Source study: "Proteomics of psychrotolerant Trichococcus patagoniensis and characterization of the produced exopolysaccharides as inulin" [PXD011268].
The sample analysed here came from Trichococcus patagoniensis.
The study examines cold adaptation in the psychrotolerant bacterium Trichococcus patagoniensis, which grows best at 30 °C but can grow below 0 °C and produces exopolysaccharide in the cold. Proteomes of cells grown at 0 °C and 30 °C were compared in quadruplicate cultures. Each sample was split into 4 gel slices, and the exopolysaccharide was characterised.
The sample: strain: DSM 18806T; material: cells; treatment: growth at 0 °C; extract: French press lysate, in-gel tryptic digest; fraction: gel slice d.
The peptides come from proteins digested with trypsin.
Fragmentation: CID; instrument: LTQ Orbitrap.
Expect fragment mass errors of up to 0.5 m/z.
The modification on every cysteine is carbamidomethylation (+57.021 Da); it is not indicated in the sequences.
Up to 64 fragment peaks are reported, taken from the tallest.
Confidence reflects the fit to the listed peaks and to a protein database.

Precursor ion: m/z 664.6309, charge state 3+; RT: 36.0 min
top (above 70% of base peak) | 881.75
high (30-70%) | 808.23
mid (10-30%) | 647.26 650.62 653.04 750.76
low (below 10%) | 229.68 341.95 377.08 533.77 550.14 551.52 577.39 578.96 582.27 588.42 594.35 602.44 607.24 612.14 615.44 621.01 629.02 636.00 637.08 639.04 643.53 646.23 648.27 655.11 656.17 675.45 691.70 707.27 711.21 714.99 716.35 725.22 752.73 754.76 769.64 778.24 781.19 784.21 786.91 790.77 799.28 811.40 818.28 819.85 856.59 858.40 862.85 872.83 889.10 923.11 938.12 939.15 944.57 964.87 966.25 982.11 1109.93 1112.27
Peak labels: 621.01 (y5+); 577.39 (y10++); 650.62 (y11++ +M[Oxidation]); 707.27 (y12++ +L); 750.76 (y13++ +S); 808.23 (y14++ +D); 881.75 (y15++ +F); 377.08 (b3+ +NDF); 578.96 (b5+ +DS); 799.28 (y14-H2O++); 872.83 (y15-H2O++)
Potential peptides:
1. NDFDSLM[Oxidation]SGFLKDSEDR, probability 99%
Chemical formula: C83H126N22O33S; Calculated monoisotopic mass: 1990.8578 Da; Mass error: +6.5 ppm; Intensity explained: 49%; Cleavages seen: 7 of 16; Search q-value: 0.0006; Taxon: Trichococcus patagoniensis